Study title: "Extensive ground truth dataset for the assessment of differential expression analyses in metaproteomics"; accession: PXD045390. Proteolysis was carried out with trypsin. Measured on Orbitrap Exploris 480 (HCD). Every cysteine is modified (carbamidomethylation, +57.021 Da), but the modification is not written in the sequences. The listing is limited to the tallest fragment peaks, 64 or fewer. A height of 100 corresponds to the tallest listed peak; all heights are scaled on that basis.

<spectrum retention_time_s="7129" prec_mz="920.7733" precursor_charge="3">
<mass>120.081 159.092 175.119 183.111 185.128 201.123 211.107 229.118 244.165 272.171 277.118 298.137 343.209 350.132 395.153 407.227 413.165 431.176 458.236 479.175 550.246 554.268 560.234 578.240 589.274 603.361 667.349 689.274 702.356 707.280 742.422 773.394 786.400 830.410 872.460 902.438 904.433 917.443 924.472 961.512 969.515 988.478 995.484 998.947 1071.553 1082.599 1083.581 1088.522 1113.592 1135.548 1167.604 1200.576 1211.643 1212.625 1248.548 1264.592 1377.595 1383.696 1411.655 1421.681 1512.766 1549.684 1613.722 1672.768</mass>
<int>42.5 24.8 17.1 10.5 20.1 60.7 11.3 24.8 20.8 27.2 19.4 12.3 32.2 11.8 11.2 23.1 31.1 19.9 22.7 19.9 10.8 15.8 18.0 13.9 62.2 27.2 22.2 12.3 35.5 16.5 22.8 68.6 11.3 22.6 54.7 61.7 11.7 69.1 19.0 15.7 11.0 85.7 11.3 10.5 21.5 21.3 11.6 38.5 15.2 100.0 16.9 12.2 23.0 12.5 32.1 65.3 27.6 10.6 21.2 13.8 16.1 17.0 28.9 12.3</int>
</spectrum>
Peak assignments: 175.12 is y(1) | 272.17 is y(2) | 343.21 is y(3) | 458.24 is y(4) | 589.27 is y(5) | 702.36 is y(6) | 773.39 is y(7) | 902.44 is y(8) | 1088.52 is y(9) | 1248.55 is y(10) | 1377.60 is y(11) | 1549.68 is y(13) | 185.13 is b(2) | 603.36 is b(5) | 872.46 is b(8) | 969.52 is b(9) | 1082.60 is b(10) | 1211.64 is b(11) | 1512.77 is b(14) | 159.09 is immonium W
Sequences that fit:
1. LAVYRPGDPIETAECWEAIMDAPR | 99%
Mods: only the fixed ones
Cleavages seen: 17 of 23
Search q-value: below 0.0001
Residues whose order the peaks leave open: L1-A2, V3-R5, P6-D8, T12-A13
Probably mixed in: EVSDFEFASYLM[Oxidation]YPK, charge 2, m/z 921.41; its peaks: 229.12 is b(2) | 244.17 is y(2) | 407.23 is y(3) | 431.18 is b(4) | 667.35 is y(5) | 830.41 is y(6) | 917.44 is y(7) | 988.48 is y(8) | 1135.55 is y(9) | 1264.59 is y(10) | 1411.66 is y(11) | 1613.72 is y(13)